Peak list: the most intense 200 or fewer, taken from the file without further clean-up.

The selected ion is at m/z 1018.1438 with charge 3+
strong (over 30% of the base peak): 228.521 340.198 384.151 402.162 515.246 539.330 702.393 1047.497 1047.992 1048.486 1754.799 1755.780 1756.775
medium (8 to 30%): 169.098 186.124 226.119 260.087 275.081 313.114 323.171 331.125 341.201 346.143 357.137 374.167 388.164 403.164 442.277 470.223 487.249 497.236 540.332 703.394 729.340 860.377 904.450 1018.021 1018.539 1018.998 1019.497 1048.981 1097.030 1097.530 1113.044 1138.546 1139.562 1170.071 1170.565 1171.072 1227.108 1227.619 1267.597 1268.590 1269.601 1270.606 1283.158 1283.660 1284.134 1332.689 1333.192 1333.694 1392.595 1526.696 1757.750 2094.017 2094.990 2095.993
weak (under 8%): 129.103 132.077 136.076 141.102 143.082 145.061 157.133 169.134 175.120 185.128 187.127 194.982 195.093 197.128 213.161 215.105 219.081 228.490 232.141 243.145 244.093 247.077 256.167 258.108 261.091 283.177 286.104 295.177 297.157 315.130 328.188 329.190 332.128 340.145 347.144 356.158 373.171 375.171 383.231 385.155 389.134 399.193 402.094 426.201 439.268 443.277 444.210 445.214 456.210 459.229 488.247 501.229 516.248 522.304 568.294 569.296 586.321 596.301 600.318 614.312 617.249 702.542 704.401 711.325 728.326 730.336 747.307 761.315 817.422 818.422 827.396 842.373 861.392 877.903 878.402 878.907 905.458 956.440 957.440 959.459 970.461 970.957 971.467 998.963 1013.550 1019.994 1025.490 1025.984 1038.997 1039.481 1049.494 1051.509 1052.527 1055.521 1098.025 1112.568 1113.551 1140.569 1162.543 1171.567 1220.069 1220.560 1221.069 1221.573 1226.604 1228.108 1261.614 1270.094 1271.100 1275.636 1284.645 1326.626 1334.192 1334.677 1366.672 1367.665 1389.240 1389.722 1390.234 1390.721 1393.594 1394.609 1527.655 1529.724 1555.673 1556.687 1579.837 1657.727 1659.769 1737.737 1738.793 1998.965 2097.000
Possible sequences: {"SGDAAIVDMVPGK[+57.0215]PMC[+57.0215]VESFSDYPPLGR": 0.75, "something unlisted": 0.25}
Precursor neutral mass: 3051.410 Da
Annotation:
mz,ion
136.076,immonium Y
143.082,internal-AA
145.061,b2
157.133,internal-AI-28
169.134,internal-VP-28
175.120,y1
185.128,internal-AI
197.128,internal-VP
213.161,internal-IV
215.105,internal-VD
219.081,internal-DM-28
232.141,y2
243.145,internal-GK[+57.0215]
244.093,internal-GDA
247.077,internal-DM
256.167,internal-AAI
258.108,internal-DAA
260.087,b3
261.091,b3 isotope
283.177,internal-K[+57.0215]P
313.114,b4-18
315.130,internal-GDAA
328.188,internal-IVD
329.190,internal-IVD isotope
331.125,b4
332.128,b4 isotope
340.198,internal-PGK[+57.0215]
341.201,internal-PGK[+57.0215] isotope
346.143,internal-VDM
347.144,internal-VDM isotope
374.167,a5
375.171,a5 isotope
384.151,b5-18
385.155,b5-18 isotope
389.134,internal-PMC[+57.0215]
402.162,b5
403.164,b5 isotope
439.268,internal-VPGK[+57.0215]
442.277,y4
443.277,y4 isotope
444.210,y8-17^2+
445.214,internal-VDMV
459.229,internal-IVDM
487.249,a6
497.236,b6-18
515.246,b6
516.248,b6 isotope
522.304,y5-17
539.330,y5
540.332,y5 isotope
568.294,internal-PGK[+57.0215]PM
586.321,a7
596.301,b7-18
614.312,b7
702.393,y6
703.394,y6 isotope
704.401,y6 2nd isotope
711.325,b8-18
728.326,internal-PGK[+57.0215]PMC[+57.0215]
729.340,b8
817.422,y7
818.422,y7 isotope
842.373,b9-18
860.377,b9
877.903,y15^2+
878.402,y15^2+ isotope
878.907,y15^2+ 2nd isotope
904.450,y8
905.458,y8 isotope
959.459,b10
970.461,y16^2+
970.957,y16^2+ isotope
971.467,y16^2+ 2nd isotope
998.963,y17^2+
1038.997,y18-17^2+
1047.497,y18^2+
1047.992,y18^2+ isotope
1048.486,y18^2+ 2nd isotope
1048.981,y18^2+ 3rd isotope
1051.509,y9
1097.030,y19^2+
1097.530,y19^2+ isotope
1098.025,y19^2+ 2nd isotope
1138.546,y10
1162.543,y20^2+
1220.069,y21^2+
1220.560,y21^2+ isotope
1221.069,y21^2+ 2nd isotope
1221.573,y21^2+ 3rd isotope
1267.597,y11
1268.590,y11 isotope
1269.601,y22^2+
1270.094,y22^2+ isotope
1270.606,y22^2+ 2nd isotope
1271.100,y22^2+ 3rd isotope
1366.672,y12
1367.665,y12 isotope
1526.696,y13
1657.727,y14
1737.737,y15-17
1754.799,y15
2094.017,y18

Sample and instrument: Sample species: Homo sapiens. Conditions of this sample: strain: A549; material: cells. Proteins were proteolysed with trypsin. MS instrument: Orbitrap Exploris 480 | fragmentation: HCD.